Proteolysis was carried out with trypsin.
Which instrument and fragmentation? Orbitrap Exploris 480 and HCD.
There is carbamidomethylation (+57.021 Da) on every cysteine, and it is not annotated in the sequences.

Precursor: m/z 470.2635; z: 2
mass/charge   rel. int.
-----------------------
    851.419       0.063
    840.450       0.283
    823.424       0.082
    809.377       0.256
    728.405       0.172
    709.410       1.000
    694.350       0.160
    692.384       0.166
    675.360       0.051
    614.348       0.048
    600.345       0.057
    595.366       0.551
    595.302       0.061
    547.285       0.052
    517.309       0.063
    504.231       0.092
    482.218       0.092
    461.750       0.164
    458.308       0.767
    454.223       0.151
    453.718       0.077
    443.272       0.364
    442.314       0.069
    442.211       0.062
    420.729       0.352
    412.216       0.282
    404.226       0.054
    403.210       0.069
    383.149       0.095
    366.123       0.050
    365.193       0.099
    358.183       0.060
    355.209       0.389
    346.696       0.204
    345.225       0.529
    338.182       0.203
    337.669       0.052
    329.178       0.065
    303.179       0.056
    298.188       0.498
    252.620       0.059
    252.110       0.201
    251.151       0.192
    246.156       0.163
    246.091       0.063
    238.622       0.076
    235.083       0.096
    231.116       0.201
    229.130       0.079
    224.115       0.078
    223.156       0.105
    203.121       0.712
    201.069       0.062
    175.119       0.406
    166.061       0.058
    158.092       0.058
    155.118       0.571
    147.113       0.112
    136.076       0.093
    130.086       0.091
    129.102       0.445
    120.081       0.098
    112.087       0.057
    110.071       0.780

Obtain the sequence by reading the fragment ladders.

Neutral precursor mass: 938.512 Da, from m/z 470.2635 at charge 2+.

The y ladder begins at 19.018 (water plus a proton) and is read from the C-terminus:
y1 175.119: +156.101 = R
y2 246.156: +71.037 = A
y3 345.225: +99.069 = V
y4 458.308: +113.083 = L/I
y5 595.366: +137.058 = H
y6 709.410: +114.044 = N
y7 840.450: +131.040 = M
From the final y ion to the full peptide (MH+): 99.07 = V

b fragments, read from the N-terminus, starting with one proton (1.007):
b2 231.116: +230.109 = a gap that could be E + T, or M + V
b4 482.218: +251.102 = a gap that could be H + N
b5 595.302: +113.084 = L/I
Step from the final b ion to the whole peptide (MH+ - H2O): 326.21 = a stretch of undetermined residues

The assignment is VMNHIVAR, and calculation gives its mass as 938.512 Da. The masses do not tell L from I, so that choice is not read from the ladders.

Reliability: confident, 99%
What each peak is:
mz,ion
110.071,immonium H
112.087,immonium R-NH3
158.092,y1-NH3
175.119,y1
203.121,a2
223.156,int(HI-CO)
224.115,int(NH-CO)
229.130,y2-NH3
231.116,b2
246.091,int(MN)
246.156,y2
251.151,int(HI)
252.110,int(NH)
298.188,y5++
345.225,y3
346.696,y6-NH3++
355.209,y6++
365.193,int(NHI)
383.149,int(MNH)
412.216,y7-NH3++
420.729,y7++
454.223,a4
458.308,y4
461.750,precursor-NH3++
482.218,b4
595.302,b5
595.366,y5
692.384,y6-NH3
709.410,y6
823.424,y7-NH3
840.450,y7